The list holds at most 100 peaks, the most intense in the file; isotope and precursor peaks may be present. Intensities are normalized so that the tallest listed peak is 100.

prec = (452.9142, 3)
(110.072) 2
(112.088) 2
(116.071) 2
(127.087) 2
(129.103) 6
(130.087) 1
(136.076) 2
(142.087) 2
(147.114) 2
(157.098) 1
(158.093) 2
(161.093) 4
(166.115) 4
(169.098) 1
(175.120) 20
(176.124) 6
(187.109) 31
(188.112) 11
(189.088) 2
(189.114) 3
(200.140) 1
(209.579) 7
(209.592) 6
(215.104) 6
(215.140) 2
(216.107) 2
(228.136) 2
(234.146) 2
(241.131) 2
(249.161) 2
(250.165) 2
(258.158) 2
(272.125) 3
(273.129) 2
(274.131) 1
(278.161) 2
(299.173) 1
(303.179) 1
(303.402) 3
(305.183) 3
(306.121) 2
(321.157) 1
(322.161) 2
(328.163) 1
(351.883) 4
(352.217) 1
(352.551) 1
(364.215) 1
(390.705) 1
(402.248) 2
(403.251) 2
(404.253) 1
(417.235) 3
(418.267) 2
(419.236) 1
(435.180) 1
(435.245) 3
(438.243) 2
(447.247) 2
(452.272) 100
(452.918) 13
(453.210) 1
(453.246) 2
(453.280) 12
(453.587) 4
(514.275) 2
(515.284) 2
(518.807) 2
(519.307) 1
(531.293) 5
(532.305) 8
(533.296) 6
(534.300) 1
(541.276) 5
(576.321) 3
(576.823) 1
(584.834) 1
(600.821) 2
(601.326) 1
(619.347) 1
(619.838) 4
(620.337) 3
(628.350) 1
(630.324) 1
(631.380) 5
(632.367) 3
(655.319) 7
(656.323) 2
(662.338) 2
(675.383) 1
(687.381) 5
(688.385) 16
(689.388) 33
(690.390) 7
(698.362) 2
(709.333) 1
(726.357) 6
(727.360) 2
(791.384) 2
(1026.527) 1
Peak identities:
112.088  imm(R-NH3)
129.103  y1-H2O
130.087  y1-NH3
147.114  y1
234.146  y2
241.131  b2-NH3
258.158  b2
305.183  y3
328.163  b6^2
418.267  y4
452.918  precursor^3
541.276  b5
628.350  y12^2
631.380  y6
655.319  b6
656.323  b6+i
698.362  a7
709.333  b7-NH3
726.357  b7
727.360  b7+i
Possible identities:
- TRPADNAVNLASK: 0.99
PTMs: none | Molecular formula: C56H97N19O20 | Calculated monoisotopic mass: 1355.7157 Da | Intensity explained: 14% | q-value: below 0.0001 | Measured neutral mass: 1355.721 Da | Stretches of unproven order: P3-D5, V8-N9

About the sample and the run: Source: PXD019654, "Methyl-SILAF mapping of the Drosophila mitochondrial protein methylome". The sample analysed here came from Drosophila melanogaster. Digestion of the proteins employed trypsin. Precursor fragmentation: HCD.